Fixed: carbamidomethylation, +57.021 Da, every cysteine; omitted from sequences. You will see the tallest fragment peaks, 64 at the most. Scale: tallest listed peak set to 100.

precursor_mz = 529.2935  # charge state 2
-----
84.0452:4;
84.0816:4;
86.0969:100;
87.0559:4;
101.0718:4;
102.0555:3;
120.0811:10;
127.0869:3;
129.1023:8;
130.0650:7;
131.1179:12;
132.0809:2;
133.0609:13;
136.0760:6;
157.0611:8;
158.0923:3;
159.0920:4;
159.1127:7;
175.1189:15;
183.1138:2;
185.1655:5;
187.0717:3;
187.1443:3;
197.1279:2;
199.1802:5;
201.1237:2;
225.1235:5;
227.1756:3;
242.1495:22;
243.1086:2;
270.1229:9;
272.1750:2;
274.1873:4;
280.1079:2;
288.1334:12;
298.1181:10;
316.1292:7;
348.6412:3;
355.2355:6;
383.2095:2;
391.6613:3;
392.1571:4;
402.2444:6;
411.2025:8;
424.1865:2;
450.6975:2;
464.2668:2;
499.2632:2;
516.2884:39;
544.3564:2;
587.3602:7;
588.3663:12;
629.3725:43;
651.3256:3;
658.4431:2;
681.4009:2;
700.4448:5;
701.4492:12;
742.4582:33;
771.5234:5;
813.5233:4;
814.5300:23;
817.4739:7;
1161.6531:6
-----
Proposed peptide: EWLLNQVR
How sure: 99%
Monoisotopic mass: 1056.5716 Da
Precursor mass error: +0.8 ppm
Share of listed intensity explained: 55%
Precursor neutral mass: 1056.572 Da
Residues whose order the peaks leave open: E1-W2
Fragment assignments:
86.10	imm L/I
629.37	y5
516.29	y4
742.46	y6
175.12	y1
288.13	a2
298.12	b2-H2O
411.20	b3-H2O
316.13	b2
402.24	y3
199.18	int. LL-CO
87.06	imm N
84.05	imm E-H2O
274.19	y2
159.09	imm W
101.07	imm Q
102.06	a1
227.18	int. LL
158.09	y1-NH3
499.26	y4-NH3
243.11	int. NQ

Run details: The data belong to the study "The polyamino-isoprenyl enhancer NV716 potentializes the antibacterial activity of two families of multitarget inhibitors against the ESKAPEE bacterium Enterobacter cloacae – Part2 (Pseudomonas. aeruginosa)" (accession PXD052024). The biological source of the sample is Pseudomonas aeruginosa BWHPSA046. Sample details: strain: PAO1; material: total cell lysate; extract: streptavidin enrichment of desthiobiotin-clicked proteins. Proteins were proteolysed with trypsin. Mass spectrometer used: Q Exactive Plus. The software merged each recognised isotope cluster into one peak at charge 1.